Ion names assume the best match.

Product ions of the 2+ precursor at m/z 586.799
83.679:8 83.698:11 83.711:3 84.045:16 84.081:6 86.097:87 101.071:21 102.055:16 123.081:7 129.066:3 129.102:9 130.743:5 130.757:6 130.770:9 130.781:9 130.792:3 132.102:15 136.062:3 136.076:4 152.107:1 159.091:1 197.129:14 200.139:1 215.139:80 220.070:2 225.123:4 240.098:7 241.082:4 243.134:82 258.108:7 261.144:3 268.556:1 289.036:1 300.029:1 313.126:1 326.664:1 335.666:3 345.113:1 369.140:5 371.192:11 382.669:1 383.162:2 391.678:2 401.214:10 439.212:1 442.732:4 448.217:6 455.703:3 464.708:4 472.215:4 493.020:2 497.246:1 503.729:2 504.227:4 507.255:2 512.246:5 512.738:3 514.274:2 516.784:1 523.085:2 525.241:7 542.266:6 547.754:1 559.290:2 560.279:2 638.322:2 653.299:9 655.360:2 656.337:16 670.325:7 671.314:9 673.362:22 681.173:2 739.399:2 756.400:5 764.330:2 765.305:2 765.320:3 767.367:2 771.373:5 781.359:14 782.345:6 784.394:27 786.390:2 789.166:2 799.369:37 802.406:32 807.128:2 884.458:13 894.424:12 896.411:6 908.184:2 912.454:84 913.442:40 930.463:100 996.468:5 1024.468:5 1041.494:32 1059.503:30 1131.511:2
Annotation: y1 at 132.102, y2 at 261.144, y5 at 673.362, y6 at 802.406, y7 at 930.463, y8 at 1059.503, b2 at 243.134, b3 at 371.192, b5 at 656.337, b6 at 784.394, b7 at 912.454, b8 at 1041.494, y7-NH3 at 913.442, b2-H2O at 225.123, b5-H2O at 638.322, b6-NH3 at 767.367, b7-NH3^2 at 448.217, b8-NH3 at 1024.468, b8-H2O^2 at 512.246, b8-NH3^2 at 512.738, a2 at 215.139, a6 at 756.400, a7 at 884.458, EQ-H2O internal at 240.098, EQ internal at 258.108, QERQ internal at 542.266, immonium E-H2O at 84.045, immonium L/I at 86.097, immonium Q at 101.071, immonium E at 102.055
Ranking:
* LEQERQQEI (0.99)
Mods: none
Calculated monoisotopic mass: 1171.5833 Da
Matched intensity: 71%
Backbone bonds with an ion: 8 of 8
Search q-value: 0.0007
Neutral mass: 1171.583 Da
Residues the ladder does not order: none

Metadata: Sample origin: Homo sapiens. Conditions of this sample: material: lung tumor tissue; clinical group: non-small cell lung carcinoma; extract: MHC class I immunoprecipitation (W6/32), eluted peptides. No protease was used to prepare these peptides. Recorded on orbitrap.